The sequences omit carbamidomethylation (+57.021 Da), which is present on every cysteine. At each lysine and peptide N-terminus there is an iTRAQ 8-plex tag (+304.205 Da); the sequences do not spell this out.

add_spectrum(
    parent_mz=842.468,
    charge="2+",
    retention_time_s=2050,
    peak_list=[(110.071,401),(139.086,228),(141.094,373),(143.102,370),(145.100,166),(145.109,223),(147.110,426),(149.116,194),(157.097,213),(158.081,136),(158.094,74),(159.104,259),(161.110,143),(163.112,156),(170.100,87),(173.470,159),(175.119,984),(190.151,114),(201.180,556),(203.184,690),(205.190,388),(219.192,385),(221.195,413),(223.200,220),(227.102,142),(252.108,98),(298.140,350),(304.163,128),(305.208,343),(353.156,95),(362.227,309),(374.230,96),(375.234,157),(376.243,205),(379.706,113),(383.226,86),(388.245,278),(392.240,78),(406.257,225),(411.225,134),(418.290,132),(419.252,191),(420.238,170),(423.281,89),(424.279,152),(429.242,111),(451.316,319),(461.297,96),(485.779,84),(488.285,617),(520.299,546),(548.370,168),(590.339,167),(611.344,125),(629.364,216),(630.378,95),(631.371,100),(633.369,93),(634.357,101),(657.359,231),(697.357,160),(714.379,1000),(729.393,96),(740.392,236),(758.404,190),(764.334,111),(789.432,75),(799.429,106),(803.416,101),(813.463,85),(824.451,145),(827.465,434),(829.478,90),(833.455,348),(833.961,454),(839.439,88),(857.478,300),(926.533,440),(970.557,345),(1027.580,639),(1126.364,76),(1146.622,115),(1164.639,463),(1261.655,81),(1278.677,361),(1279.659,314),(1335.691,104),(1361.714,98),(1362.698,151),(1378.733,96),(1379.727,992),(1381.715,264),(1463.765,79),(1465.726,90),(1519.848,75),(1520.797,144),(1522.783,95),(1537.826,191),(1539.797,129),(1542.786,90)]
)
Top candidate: TNHTVLPEALER [almost certain]
Molecular formula: C66[13C]7H122N21[15N]O23 | Calculated monoisotopic mass: 1682.9258 Da | Measured neutral mass: 1682.921 Da | Cleavage: one end was not made by the enzyme
Labelled peaks: 714.379: y6, 175.119: y1, 1027.580: y9, 488.285: y4, 520.299: b2, 1164.639: y10, 833.961: prec-NH3++, 926.533: y8, 827.465: y7, 110.071: imm(H), 1278.677: y11, 298.140: internal PEA, 833.455: prec-H2O++, 970.557: b6, 857.478: b5, 740.392: b4-H2O, 657.359: b3, 406.257: b1, 629.364: a3, 758.404: b4, 697.357: y6-NH3, 411.225: internal LPEA, 304.163: y2, 1146.622: y10-H2O, 634.357: b9++, 353.156: internal NHT, 485.779: b6++, 1261.655: y11-NH3, 158.094: y1-NH3

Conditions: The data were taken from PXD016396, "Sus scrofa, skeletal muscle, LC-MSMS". Taxon: Sus scrofa domesticus. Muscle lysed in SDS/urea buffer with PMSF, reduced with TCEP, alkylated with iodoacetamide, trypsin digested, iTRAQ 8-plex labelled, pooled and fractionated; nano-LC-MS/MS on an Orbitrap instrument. Recorded for this sample: run type: fraction series; strain: Duroc x Landrace x Large White crossbred; material: longissimus dorsi skeletal muscle; multiplexed diets: control (1.31% lysine), lysine deficiency (0.83% lysine), lysine rescue, pooled reference; fraction: 12. The protease used was trypsin. Spectra from Orbitrap Fusion, fragmentation method HCD.